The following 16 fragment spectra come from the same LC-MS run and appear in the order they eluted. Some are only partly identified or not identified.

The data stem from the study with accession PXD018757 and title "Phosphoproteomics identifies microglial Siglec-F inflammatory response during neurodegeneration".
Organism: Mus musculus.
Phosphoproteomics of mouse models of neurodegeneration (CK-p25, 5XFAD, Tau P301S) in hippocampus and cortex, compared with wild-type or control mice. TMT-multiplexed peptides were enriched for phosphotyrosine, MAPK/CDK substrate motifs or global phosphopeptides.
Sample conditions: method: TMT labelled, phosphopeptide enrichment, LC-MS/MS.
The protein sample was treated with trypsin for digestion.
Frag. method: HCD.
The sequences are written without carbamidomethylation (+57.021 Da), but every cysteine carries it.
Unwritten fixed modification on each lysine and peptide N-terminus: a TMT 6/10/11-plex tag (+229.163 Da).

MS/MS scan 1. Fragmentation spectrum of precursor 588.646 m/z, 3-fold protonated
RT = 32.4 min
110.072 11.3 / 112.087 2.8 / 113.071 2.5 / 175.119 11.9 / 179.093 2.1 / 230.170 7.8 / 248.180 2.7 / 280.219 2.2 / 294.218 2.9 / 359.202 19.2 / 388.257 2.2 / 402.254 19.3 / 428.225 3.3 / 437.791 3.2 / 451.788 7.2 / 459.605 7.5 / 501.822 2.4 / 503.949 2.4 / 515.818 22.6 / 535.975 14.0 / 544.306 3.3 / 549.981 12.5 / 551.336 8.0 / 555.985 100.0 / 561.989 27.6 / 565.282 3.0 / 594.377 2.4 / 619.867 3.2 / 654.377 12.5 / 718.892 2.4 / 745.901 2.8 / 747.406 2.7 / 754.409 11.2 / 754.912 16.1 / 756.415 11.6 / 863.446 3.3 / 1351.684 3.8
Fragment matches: 175.119 y1, 359.202 y3, 294.218 b1++, 402.254 b3++, 451.788 b4++, 515.818 b5++, 551.336 b6++, 619.867 b7++, 428.225 y4-H3PO4, 565.282 y5-H3PO4, 863.446 y8-H3PO4, 654.377 b8-H3PO4++, 555.985 precursor-H3PO4+++, 110.072 immonium H, 112.087 immonium R-NH3, 230.170 tag ion
Putative IDs:
1) KSEVQAHS(+79.97)PSR (99%)
Species: Mus musculus

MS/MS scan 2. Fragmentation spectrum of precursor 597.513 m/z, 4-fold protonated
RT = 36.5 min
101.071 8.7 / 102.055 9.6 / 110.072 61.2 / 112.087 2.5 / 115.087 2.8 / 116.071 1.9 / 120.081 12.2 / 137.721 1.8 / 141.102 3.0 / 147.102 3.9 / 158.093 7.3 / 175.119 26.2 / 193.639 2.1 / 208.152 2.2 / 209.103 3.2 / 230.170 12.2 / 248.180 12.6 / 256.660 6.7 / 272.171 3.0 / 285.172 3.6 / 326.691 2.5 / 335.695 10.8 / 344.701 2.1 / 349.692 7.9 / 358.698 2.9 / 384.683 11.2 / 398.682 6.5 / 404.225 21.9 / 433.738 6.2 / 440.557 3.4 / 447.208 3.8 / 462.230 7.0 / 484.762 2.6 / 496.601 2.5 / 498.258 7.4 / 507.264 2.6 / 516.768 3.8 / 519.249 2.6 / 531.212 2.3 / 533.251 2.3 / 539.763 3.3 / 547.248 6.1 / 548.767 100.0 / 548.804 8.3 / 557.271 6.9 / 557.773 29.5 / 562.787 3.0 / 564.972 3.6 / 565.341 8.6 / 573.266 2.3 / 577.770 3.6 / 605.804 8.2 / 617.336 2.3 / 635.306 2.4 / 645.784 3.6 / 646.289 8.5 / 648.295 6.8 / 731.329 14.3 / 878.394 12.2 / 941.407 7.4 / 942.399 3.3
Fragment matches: 175.119 y1, 404.225 y4, 519.249 y5, 648.295 y6, 942.399 y8, 193.639 b1++, 398.682 b5++, 447.208 b6++, 547.248 b8++, 158.093 y1-NH3, 731.329 y7-CH4SO, 878.394 y8-CH4SO, 256.660 b3-H3PO4++, 285.172 b4-H3PO4++, 349.692 b5-H3PO4++, 433.738 b7-H3PO4++, 498.258 b8-H3PO4++, 605.804 b10-H3PO4++, 645.784 b10-H2O++, 101.071 immonium Q, 102.055 immonium E, 110.072 immonium H, 112.087 immonium R-NH3, 120.081 immonium F, 230.170 tag ion
Putative IDs:
1) RGS(+79.97)GEPAEQSHFM(+15.99)EDGTAR (99%)
Species: Mus musculus

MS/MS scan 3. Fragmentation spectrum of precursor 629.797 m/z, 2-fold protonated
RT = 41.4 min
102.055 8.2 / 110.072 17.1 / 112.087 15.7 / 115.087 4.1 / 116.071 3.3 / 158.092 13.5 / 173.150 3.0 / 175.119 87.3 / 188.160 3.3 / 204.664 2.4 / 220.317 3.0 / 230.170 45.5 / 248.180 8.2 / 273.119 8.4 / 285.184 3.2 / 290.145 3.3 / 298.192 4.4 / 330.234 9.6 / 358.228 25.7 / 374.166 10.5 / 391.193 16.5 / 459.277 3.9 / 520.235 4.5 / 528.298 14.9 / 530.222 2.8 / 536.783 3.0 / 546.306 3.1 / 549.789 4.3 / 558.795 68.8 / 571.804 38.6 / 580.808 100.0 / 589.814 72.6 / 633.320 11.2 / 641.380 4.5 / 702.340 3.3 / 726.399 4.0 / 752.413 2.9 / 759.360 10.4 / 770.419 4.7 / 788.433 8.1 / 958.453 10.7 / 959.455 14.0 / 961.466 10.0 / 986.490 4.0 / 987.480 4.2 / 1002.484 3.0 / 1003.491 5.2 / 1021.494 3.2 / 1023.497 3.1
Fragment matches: 175.119 y1, 290.145 y2, 391.193 y3, 520.235 y4, 633.320 y5, 358.228 b1, 459.277 b2, 158.092 y1-NH3, 273.119 y2-NH3, 374.166 y3-NH3, 702.340 y6-H3PO4, 528.298 b3-H3PO4, 641.380 b4-H3PO4, 770.419 b5-H3PO4, 986.490 b7-H3PO4, 330.234 a1, 580.808 precursor-H3PO4++, 102.055 immonium E, 112.087 immonium R-NH3, 230.170 tag ion
Putative IDs:
1) QTS(+79.97)IETDR (99%)
Species: Mus musculus

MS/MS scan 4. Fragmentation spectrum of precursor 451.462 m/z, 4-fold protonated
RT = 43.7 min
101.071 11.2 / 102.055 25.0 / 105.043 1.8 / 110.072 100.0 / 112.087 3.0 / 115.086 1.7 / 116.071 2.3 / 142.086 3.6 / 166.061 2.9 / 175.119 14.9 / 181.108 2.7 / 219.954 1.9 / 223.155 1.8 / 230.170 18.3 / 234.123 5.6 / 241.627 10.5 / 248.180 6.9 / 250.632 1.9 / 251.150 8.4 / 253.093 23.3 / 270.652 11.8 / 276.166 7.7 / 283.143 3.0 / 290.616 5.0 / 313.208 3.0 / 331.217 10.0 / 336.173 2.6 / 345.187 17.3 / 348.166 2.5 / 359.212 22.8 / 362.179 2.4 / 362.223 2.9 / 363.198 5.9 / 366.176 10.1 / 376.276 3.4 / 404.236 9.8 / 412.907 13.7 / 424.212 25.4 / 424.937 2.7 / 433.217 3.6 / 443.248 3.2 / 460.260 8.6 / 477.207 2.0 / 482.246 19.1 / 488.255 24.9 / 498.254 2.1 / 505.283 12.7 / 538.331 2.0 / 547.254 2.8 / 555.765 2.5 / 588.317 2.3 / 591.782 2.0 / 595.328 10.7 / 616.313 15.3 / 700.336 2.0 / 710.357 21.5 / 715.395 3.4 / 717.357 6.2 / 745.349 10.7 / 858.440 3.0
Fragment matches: 175.119 y1, 276.166 y2, 290.616 y4++, 359.212 b1, 488.255 b2, 616.313 b3, 745.349 b4, 858.440 b5, 498.254 b6++, 555.765 b7++, 345.187 y3-H3PO4, 482.246 y4-H3PO4, 241.627 y4-H3PO4++, 595.328 y5-H3PO4, 710.357 y6-H3PO4, 424.212 y7-H3PO4++, 547.254 b7-NH3++, 331.217 a1, 460.260 a2, 588.317 a3, 717.357 a4, 223.155 LH-CO internal, 251.150 LH internal, 253.093 HD internal, 366.176 LHD internal, 101.071 immonium Q, 102.055 immonium E, 110.072 immonium H, 112.087 immonium R-NH3, 230.170 tag ion
Putative IDs:
1) EEQELHDIHS(+79.97)TR (95%)
Species: Mus musculus

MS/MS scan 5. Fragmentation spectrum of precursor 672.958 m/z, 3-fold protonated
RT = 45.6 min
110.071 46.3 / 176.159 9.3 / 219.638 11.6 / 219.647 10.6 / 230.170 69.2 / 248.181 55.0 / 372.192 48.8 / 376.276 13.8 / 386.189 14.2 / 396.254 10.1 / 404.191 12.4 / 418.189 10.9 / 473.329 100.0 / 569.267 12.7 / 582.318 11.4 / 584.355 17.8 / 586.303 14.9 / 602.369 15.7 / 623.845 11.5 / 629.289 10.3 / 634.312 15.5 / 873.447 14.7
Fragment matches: 376.276 y1, 473.329 y2, 602.369 y3, 629.289 b3, 584.355 y3-H2O, 873.447 y6-H3PO4, 418.189 b5-H3PO4++, 110.071 immonium H, 230.170 tag ion
Putative IDs:
1) M(+15.99)HDS(+79.97)HLSS(+79.97)DEPK (55%)
2) M(+15.99)HDS(+79.97)HLS(+79.97)SDEPK (45%)
These differ only in where the modification sits.
Species: Mus musculus

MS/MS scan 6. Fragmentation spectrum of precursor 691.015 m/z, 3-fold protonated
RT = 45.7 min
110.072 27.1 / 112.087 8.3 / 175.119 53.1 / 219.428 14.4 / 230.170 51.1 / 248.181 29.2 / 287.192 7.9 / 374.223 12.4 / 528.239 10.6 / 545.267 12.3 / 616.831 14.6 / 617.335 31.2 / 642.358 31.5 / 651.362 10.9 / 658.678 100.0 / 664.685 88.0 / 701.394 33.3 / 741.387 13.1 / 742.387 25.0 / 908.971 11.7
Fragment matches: 175.119 y1, 545.267 y5, 741.387 y7, 287.192 b1, 374.223 b2, 528.239 y5-NH3, 651.362 b5-H2O, 616.831 b11-H3PO4++, 112.087 immonium R-NH3, 230.170 tag ion
Putative IDs:
1) GSPTPSPRPGS(+79.97)PVPGSER (50%)
2) GSPTPS(+79.97)PRPGSPVPGSER (20%)
3) GSPT(+79.97)PSPRPGSPVPGSER (15%)
These differ only in where the modification sits.
Species: Mus musculus

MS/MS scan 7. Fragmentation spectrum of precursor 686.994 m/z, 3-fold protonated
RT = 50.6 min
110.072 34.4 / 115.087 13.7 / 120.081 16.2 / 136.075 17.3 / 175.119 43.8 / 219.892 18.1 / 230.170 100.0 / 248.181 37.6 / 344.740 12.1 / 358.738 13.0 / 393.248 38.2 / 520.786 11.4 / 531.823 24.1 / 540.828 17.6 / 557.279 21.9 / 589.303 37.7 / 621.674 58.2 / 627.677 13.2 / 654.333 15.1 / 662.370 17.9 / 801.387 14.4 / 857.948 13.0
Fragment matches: 175.119 y1, 589.303 y6, 801.387 y8, 358.738 b2++, 393.248 b3-H3PO4++, 654.333 precursor-H3PO4+++, 230.170 tag ion
Putative IDs:
1) KES(+79.97)PPT(+79.97)PDQGAASR (90%)
Species: Mus musculus

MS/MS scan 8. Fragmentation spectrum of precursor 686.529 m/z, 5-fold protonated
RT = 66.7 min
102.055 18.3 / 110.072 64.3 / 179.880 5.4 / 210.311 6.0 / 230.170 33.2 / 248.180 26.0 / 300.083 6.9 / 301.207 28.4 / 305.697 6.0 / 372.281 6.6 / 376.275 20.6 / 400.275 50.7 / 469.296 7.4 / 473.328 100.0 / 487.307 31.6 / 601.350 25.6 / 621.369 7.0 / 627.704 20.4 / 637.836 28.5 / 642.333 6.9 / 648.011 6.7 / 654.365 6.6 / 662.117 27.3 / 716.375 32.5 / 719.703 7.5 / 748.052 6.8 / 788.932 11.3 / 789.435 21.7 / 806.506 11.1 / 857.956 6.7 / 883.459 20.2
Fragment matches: 376.275 y1, 473.328 y2, 305.697 y3++, 806.506 y5, 301.207 b1, 400.275 b2, 487.307 b3, 601.350 b4, 716.375 b5, 788.932 y12-H3PO4++, 469.296 b3-H2O, 372.281 a2, 102.055 immonium E, 110.072 immonium H, 230.170 tag ion
Putative IDs:
1) AVSNDNEDTNGDGVHEITSRDS(+79.97)PVHPK (55%)
2) AVSNDNEDTNGDGVHEITS(+79.97)RDSPVHPK (15%)
3) AVSNDNEDTNGDGVHEIT(+79.97)SRDSPVHPK (10%)
4) other (20%)
These differ only in where the modification sits.
Species: Mus musculus

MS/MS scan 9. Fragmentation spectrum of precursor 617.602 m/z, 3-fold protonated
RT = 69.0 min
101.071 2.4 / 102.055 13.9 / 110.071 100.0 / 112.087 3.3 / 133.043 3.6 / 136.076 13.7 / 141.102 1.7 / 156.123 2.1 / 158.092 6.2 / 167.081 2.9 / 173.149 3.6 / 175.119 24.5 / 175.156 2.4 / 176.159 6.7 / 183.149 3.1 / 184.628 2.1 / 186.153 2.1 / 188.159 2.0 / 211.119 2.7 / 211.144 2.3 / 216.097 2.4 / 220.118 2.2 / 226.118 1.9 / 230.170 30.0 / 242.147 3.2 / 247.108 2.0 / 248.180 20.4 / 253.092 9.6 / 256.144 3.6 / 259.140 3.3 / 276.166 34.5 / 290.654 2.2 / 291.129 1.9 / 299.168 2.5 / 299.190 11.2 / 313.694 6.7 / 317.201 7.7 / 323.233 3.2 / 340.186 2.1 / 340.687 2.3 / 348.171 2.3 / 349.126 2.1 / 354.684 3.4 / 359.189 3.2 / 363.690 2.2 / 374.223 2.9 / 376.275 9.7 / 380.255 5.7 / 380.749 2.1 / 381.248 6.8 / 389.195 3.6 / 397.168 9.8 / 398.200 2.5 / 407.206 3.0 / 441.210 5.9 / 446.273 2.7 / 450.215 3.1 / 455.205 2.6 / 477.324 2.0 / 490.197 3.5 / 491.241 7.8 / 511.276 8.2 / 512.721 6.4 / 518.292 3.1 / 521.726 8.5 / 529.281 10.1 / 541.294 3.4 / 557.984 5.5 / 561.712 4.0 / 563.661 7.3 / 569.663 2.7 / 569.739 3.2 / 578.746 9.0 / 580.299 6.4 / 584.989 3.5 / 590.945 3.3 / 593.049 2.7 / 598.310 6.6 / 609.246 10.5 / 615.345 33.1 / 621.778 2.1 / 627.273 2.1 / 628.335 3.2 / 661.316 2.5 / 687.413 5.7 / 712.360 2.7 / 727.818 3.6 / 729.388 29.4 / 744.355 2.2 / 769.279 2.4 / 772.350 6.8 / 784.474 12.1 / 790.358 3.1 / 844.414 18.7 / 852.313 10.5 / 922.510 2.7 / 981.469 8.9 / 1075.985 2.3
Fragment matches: 175.119 y1, 276.166 y2, 518.292 y4, 615.345 y5, 729.388 y6, 844.414 y7, 981.469 y8, 491.241 y8++, 621.778 y10++, 727.818 y12++, 397.168 b1, 609.246 b3, 769.279 b4, 561.712 b7++, 158.092 y1-NH3, 259.140 y2-NH3, 299.168 y5-H2O++, 712.360 y6-NH3, 511.276 b3-H3PO4, 772.350 b5-H3PO4, 852.313 b5-H2O, 455.205 b6-H3PO4++, 512.721 b7-H3PO4++, 569.739 b8-H3PO4++, 183.149 PL-CO internal, 211.144 PL internal, 253.092 HD internal, 340.186 PLE internal, 102.055 immonium E, 110.071 immonium H, 112.087 immonium R-NH3, 133.043 immonium C(cam), 230.170 tag ion
Putative IDs:
1) S(+79.97)PDCTHDNPLETR (99%)
Species: Mus musculus

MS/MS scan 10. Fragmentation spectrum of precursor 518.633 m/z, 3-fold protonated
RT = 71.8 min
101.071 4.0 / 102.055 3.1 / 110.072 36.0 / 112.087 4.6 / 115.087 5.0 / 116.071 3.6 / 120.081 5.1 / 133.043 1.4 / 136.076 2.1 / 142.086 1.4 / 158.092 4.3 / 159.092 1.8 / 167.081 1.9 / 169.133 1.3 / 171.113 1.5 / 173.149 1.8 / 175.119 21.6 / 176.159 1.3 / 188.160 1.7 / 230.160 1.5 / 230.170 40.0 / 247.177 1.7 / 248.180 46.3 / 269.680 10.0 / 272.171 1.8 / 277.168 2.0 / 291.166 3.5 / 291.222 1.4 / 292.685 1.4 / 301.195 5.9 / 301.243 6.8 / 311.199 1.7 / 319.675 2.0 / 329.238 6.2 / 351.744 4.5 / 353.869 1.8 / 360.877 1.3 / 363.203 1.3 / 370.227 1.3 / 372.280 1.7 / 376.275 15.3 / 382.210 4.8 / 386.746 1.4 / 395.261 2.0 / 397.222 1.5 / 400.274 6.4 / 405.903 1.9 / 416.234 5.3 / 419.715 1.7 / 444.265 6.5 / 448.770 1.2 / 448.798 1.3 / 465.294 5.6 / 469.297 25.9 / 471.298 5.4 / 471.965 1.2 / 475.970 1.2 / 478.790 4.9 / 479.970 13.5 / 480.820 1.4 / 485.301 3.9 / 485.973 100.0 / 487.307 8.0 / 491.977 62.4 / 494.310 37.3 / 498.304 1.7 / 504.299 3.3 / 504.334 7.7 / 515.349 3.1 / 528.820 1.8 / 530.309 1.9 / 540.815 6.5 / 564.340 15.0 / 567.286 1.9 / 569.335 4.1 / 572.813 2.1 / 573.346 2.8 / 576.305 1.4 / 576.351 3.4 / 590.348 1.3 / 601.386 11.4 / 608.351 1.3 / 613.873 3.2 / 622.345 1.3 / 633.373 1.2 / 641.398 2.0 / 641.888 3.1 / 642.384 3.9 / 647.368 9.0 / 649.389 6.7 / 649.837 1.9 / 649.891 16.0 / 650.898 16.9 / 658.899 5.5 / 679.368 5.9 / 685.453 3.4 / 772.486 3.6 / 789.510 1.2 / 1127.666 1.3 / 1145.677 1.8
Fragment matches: 175.119 y1, 351.744 y4++, 789.510 y5, 395.261 y5++, 494.310 y7++, 329.238 b1, 400.274 b2, 158.092 y1-NH3, 515.349 y2-NH3, 685.453 y4-NH3, 772.486 y5-NH3, 386.746 y5-NH3++, 485.301 y7-H2O++, 528.820 y8-H3PO4++, 1127.666 y9-H3PO4, 564.340 y9-H3PO4++, 469.297 b3-H3PO4, 641.398 b9-H3PO4++, 301.243 a1, 372.280 a2, 485.973 precursor-H3PO4+++, 112.087 immonium R-NH3, 230.170 tag ion
Putative IDs:
1) VAS(+79.97)PTSGLKR (80%)
2) VASPT(+79.97)SGLKR (20%)
These differ only in where the modification sits.
Species: Mus musculus

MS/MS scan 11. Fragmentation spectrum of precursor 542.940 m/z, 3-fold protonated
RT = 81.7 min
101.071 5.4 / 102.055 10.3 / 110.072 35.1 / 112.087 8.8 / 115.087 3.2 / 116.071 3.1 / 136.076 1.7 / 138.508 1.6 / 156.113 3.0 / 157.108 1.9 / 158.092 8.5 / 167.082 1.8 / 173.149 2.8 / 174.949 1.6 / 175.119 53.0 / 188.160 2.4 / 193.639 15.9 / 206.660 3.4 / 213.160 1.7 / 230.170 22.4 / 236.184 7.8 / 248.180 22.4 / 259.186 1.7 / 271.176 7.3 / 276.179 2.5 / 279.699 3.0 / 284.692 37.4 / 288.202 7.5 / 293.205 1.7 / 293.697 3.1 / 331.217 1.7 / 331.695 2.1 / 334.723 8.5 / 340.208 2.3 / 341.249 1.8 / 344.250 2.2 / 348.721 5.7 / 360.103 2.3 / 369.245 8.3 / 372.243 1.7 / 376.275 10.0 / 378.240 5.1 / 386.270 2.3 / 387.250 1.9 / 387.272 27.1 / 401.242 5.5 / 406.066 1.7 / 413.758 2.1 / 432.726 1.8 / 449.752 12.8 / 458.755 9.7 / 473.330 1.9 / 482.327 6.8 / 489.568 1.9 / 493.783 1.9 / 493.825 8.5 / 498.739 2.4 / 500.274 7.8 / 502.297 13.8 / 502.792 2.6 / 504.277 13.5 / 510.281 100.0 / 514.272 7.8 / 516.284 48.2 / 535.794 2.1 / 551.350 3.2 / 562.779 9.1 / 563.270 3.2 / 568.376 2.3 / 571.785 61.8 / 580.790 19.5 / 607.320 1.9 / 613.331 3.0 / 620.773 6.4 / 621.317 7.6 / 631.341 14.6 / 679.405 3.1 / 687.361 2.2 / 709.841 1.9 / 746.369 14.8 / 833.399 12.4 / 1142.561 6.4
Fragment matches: 175.119 y1, 288.202 y2, 387.272 y3, 502.297 y4, 631.341 y5, 746.369 y6, 833.399 y7, 386.270 b1, 193.639 b1++, 498.739 b6++, 620.773 b8++, 157.108 y1-H2O, 158.092 y1-NH3, 271.176 y2-NH3, 613.331 y5-H2O, 482.327 b2-NH3, 568.376 b3-H3PO4, 284.692 b3-H3PO4++, 348.721 b4-H3PO4++, 449.752 b6-H3PO4++, 514.272 b7-H3PO4++, 1142.561 b8-H3PO4, 571.785 b8-H3PO4++, 621.317 b9-H3PO4++, 510.281 precursor-H3PO4+++, 213.160 VI internal, 360.103 DED internal, 101.071 immonium Q, 102.055 immonium E, 112.087 immonium R-NH3, 230.170 tag ion
Putative IDs:
1) RLS(+79.97)QSDEDVIR (99%)
Species: Mus musculus

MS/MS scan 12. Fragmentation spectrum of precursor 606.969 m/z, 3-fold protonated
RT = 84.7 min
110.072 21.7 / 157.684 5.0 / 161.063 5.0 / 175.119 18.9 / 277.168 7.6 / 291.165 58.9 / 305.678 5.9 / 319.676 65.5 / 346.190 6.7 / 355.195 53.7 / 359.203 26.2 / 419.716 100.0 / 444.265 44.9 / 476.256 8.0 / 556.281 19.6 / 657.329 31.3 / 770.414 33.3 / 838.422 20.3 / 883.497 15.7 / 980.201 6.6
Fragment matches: 175.119 y1, 359.203 y3, 444.265 b2, 291.165 b3++, 319.676 b4++, 355.195 b5++, 838.422 b6, 419.716 b6++, 476.256 b7++, 556.281 y5-H3PO4, 657.329 y6-H3PO4, 770.414 y7-H3PO4, 883.497 y8-H3PO4, 346.190 b5-H2O++, 110.072 immonium H
Putative IDs:
1) VDHGAEIITQS(+79.97)PSR (95%)
Species: Mus musculus

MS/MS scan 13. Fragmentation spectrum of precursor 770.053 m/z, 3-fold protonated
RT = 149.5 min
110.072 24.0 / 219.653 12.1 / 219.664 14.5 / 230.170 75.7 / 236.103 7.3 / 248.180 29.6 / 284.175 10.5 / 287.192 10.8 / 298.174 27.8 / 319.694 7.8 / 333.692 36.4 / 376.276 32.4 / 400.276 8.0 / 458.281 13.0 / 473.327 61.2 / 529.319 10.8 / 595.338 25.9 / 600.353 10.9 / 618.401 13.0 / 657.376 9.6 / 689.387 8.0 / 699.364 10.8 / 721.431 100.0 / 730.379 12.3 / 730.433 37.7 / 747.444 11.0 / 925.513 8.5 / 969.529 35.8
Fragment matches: 376.276 y1, 618.401 y3, 747.444 y4, 458.281 b2, 595.338 b3, 298.174 b3++, 333.692 b4++, 110.072 immonium H, 230.170 tag ion
Putative IDs:
1) LDHALSS(+79.97)PSSPCEEIK (50%)
2) LDHALSSPSS(+79.97)PCEEIK (15%)
3) LDHALS(+79.97)SPSSPCEEIK (15%)
4) LDHALSSPS(+79.97)SPCEEIK (10%)
These differ only in where the modification sits.
Species: Mus musculus

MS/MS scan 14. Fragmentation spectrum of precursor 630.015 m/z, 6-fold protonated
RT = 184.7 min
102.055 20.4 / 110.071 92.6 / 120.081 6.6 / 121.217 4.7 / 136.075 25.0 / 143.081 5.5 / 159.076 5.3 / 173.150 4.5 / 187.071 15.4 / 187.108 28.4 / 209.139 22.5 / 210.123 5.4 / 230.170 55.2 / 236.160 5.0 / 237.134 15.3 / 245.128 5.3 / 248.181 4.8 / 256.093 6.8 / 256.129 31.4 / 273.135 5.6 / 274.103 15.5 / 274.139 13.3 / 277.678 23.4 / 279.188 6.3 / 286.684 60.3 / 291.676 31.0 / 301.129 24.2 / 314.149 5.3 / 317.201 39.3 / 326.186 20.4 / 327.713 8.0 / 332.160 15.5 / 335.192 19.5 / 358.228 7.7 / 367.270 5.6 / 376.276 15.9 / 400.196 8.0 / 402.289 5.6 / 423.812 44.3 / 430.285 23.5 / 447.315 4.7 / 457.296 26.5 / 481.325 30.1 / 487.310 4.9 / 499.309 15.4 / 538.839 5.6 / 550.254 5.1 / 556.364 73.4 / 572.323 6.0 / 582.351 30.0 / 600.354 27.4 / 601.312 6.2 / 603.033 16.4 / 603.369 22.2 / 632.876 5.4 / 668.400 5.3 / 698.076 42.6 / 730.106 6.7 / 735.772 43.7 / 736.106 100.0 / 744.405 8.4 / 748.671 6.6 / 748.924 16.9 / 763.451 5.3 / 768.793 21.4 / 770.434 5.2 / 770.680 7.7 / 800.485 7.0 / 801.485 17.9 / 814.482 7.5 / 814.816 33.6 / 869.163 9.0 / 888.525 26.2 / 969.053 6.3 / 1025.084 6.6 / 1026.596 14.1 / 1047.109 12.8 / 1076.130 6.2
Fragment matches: 376.276 y1, 367.270 y2++, 423.812 y3++, 481.325 y4++, 538.839 y5++, 582.351 y6++, 632.876 y7++, 668.400 y8++, 603.033 y10+++, 698.076 y13+++, 735.772 y14+++, 768.793 y15+++, 814.482 y16+++, 317.201 b1, 430.285 b2, 499.309 b3-H3PO4, 600.354 b4-H3PO4, 744.405 b6-H3PO4, 402.289 a2, 256.093 SGE-H2O internal, 274.103 SGE internal, 400.196 YHV internal, 102.055 immonium E, 110.071 immonium H, 136.075 immonium Y, 230.170 tag ion, 603.369 y10+++ M+1, 736.106 y14+++ M+1
Putative IDs:
1) SLS(+79.97)TSGESLYHVLGLDKNATSDDIKK (70%)
2) SLSTS(+79.97)GESLYHVLGLDKNATSDDIKK (15%)
3) SLST(+79.97)SGESLYHVLGLDKNATSDDIKK (10%)
These differ only in where the modification sits.
Species: Mus musculus

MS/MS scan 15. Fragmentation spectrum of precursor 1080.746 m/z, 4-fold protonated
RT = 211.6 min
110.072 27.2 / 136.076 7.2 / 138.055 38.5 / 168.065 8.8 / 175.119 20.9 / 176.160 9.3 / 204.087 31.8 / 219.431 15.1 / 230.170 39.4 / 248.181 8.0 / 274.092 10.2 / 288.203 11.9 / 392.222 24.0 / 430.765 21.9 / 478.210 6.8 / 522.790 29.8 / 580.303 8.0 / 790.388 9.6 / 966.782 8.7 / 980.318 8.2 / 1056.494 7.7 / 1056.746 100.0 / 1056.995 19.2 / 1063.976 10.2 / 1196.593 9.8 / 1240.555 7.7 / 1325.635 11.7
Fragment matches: 175.119 y1, 288.203 y2, 1196.593 y9, 1325.635 y10, 1063.976 y16++, 430.765 b4++, 522.790 b6-H3PO4++, 1240.555 b7-NH3, 580.303 b7-H3PO4++, 110.072 immonium H, 230.170 tag ion
Putative IDs:
1) SAKDS(+79.97)DDEEEVVHVDRDHFMDEFFEQVEEIR (75%)
2) S(+79.97)AKDSDDEEEVVHVDRDHFMDEFFEQVEEIR (15%)
These differ only in where the modification sits.
Species: Mus musculus

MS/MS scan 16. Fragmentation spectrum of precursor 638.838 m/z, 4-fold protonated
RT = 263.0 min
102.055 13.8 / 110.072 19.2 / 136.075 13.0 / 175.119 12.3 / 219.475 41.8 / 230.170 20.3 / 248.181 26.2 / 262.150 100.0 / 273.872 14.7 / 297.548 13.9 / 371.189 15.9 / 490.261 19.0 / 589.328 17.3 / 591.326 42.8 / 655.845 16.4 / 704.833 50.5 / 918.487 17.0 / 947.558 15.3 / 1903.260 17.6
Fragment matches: 175.119 y1, 262.150 y2, 490.261 y4, 589.328 y5, 918.487 y8, 704.833 b9++, 591.326 b8-H3PO4++, 655.845 b9-H3PO4++, 371.189 LEQ internal, 102.055 immonium E, 230.170 tag ion
Putative IDs:
1) QRS(+79.97)LEQLDELITDLVIDSR (90%)
Species: Mus musculus